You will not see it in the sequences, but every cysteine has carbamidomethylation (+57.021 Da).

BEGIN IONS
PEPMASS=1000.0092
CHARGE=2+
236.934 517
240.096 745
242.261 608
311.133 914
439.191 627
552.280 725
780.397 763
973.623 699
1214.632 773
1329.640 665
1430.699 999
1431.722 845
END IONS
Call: QQAAGLTDAEIEDLIQQR 60%
Neutral mass: 1998.004 Da
Peak labels:
m/z 240.10: b2-NH3
m/z 311.13: b3-NH3
m/z 439.19: b5-NH3
m/z 552.28: b6-NH3
m/z 1214.63: y10
m/z 1329.64: y11
m/z 1430.70: y12

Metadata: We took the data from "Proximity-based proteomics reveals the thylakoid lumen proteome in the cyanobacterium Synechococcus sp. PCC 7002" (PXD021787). Species in the dataset: Synechococcus sp. and Picosynechococcus sp. PCC 7002. Peptides were produced with trypsin as the protease. Instrument = Q Exactive HF-X. The peak lists were processed by MaxQuant, which moves fragments of known charge to their 1+ m/z.